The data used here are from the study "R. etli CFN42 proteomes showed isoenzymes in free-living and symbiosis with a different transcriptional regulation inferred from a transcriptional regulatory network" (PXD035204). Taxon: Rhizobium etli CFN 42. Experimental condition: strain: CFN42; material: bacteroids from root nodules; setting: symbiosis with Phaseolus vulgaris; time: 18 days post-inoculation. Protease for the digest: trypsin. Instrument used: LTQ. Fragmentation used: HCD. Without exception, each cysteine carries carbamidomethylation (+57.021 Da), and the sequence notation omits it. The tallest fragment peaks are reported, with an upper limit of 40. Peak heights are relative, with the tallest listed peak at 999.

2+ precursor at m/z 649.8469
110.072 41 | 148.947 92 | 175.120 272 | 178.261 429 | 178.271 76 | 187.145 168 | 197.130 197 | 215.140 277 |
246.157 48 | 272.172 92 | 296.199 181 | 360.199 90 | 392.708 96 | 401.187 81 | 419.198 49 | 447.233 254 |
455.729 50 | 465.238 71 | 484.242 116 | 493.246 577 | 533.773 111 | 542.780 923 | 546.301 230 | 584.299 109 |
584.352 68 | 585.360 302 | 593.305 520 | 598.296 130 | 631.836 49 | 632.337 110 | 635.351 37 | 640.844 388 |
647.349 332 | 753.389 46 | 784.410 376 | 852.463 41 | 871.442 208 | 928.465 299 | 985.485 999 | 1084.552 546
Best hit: LTVGGSHTVSGQR (99%)
Mods: none
Formula: C53H91N19O19
Monoisotopic mass: 1297.6739 Da
Error: +4.1 ppm
Share of listed intensity explained: 82%
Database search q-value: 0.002
Organism: Rhizobium etli
Precursor neutral mass: 1297.679 Da
Fragment matches: 985.485 = y10, 542.780 = y11 2+, 493.246 = y10 2+, 1084.552 = y11, 593.305 = y12 2+, 640.844 = precursor-H2O 2+, 784.410 = y7, 647.349 = y6, 928.465 = y9, 215.140 = b2, 175.120 = y1, 447.233 = y4, 546.301 = y5, 871.442 = y8, 197.130 = b2-H2O, 296.199 = b3-H2O, 187.145 = a2, 484.242 = y10-H2O 2+, 533.773 = y11-H2O 2+, 584.299 = y12-H2O 2+, 392.708 = y7 2+, 360.199 = y3, 455.729 = y9-H2O 2+, 753.389 = b8, 852.463 = b9, 110.072 = imm. H